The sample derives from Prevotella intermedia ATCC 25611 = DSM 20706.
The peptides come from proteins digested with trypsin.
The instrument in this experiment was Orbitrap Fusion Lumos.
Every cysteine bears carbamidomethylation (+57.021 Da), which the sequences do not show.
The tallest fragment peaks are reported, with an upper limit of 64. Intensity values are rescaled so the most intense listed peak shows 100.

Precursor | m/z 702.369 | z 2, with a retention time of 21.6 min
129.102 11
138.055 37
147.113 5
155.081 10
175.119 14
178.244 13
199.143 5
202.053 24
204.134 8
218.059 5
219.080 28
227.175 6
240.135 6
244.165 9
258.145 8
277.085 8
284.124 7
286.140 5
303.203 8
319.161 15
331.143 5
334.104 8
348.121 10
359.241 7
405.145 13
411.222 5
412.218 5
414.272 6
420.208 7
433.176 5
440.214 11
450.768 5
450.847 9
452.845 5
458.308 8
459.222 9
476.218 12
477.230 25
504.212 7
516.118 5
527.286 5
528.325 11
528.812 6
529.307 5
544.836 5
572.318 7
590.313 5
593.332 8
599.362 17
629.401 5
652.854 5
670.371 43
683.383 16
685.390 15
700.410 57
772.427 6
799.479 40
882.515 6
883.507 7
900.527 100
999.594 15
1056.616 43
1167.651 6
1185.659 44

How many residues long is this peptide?
Number of residues: 13.

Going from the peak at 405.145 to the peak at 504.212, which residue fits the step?
gap=99.067; residue=valine (V); residue mass=99.068

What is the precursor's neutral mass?
In daltons, 1402.723, from (m/z − 1.00728) × 2.

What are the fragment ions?
y1 (147.113), y2 (244.165), y4 (528.325), y5 (599.362), y6 (700.410), y7 (799.479), y8 (900.527), y8^2+ (450.768), y9 (999.594), y10 (1056.616), y10^2+ (528.812), y11 (1185.659), y11^2+ (593.332), b2 (219.080), b3 (348.121), b4 (405.145), b5 (504.212), y1-H2O (129.102), y6-NH3 (683.383), y8-H2O (882.515), y8-NH3 (883.507), y11-H2O (1167.651), b2-CH4SO (155.081), b3-CH4SO (284.124), b5-CH4SO (440.214), a5 (476.218), parent-CH4SO^2+ (670.371), int. GVT-H2O (240.135), int. GVT (258.145), int. M[Oxidation]E (277.085), int. EGV (286.140), int. M[Oxidation]EG (334.104), int. M[Oxidation]EGV (433.176)

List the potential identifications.
AM[Oxidation]EGVTVTAQRPK (0.99)